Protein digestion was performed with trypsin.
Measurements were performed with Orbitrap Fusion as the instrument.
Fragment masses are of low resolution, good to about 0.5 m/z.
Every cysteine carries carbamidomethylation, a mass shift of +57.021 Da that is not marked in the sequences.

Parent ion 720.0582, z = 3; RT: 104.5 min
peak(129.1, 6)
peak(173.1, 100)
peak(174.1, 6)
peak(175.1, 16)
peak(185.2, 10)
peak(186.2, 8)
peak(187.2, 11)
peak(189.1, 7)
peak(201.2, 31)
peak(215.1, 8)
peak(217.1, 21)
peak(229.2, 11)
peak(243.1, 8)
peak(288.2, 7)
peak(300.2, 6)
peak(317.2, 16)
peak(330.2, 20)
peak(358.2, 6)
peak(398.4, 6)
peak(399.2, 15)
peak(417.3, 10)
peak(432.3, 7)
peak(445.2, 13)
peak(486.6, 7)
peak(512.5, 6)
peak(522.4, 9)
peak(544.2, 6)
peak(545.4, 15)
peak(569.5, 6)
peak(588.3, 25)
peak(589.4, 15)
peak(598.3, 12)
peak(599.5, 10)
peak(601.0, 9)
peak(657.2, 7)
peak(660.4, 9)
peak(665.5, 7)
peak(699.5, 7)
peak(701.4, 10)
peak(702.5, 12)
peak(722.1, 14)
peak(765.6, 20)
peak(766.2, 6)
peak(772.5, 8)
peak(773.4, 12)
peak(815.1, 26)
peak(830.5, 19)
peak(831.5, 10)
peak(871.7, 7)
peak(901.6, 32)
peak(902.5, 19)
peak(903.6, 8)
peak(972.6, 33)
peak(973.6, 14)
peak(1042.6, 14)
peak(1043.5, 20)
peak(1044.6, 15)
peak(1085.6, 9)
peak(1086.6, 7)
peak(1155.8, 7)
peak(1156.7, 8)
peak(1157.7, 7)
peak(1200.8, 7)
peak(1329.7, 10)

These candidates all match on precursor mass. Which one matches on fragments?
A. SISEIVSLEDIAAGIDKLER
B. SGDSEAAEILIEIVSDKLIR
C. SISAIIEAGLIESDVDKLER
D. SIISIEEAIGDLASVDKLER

Selected: A, SISEIVSLEDIAAGIDKLER. b and y ions with a match: 20 for A, 6 for B, 7 for C and 7 for D.

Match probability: 98%
Peaks accounted for: 173.1 (a2), 972.6 (y9), 901.6 (y8), 201.2 (b2), 815.1 (y15++), 765.6 (y14++), 902.5 (y8 isotope), 830.5 (y7), 175.1 (y1), 545.4 (y4), 399.2 (b4-H2O or y3-H2O), 973.6 (y9 isotope), 722.1 (y13++), 773.4 (y6), 417.3 (y3 or b4), 1329.7 (y12), 831.5 (y7 isotope), 601.0 (y11++), 660.4 (y5), 1085.6 (y10), 1200.8 (y11), 1086.6 (y10 isotope), 665.5 (y12++), 288.2 (b3)